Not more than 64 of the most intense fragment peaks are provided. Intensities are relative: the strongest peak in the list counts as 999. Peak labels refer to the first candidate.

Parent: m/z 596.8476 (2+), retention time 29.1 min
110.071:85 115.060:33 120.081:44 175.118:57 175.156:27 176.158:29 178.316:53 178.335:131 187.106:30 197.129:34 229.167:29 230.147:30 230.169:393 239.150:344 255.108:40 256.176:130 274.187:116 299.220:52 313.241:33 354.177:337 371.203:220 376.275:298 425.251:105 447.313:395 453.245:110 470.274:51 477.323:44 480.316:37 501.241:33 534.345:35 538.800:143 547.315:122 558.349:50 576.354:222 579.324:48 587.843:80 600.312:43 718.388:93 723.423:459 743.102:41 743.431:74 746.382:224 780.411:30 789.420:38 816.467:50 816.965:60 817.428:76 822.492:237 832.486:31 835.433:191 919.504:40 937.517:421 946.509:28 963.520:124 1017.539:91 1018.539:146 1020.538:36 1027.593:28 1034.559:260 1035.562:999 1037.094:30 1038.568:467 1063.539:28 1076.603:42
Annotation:
* 120.081 = immonium F
* 230.169 = whole tag
* 239.150 = b2-NH3
* 256.176 = b2
* 354.177 = b3-NH3
* 371.203 = b3
* 376.275 = y1
* 447.313 = y2
* 453.245 = b4-NH3
* 470.274 = b4
* 538.800 = y7-NH3^2
* 547.315 = y7^2
* 558.349 = y3-H2O
* 576.354 = y3
* 587.843 = prec-H2O^2
* 600.312 = b5-NH3
* 718.388 = a6
* 723.423 = y4
* 746.382 = b6
* 822.492 = y5
* 919.504 = y6-H2O
* 937.517 = y6
Candidate: VRDVFEAK(+229.16) (99%)
Mods: a TMT 6/10/11-plex tag on K8; Formula: C51[13C]4H90N13[15N]O15; Calculated monoisotopic mass: 1191.6815 Da; Intensity explained: 53%; Cleavages seen: 7 of 7; Protein match: Inosine-5'-monophosphate dehydrogenase 2 (IMPDH2, P12268)

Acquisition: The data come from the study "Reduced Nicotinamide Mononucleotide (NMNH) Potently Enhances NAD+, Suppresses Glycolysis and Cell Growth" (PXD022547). Taxonomy: Homo sapiens. Sample details: material: cultured cells. Proteolytic enzyme: trypsin. Instrument used: Orbitrap Fusion Lumos. Fragmentation used: HCD.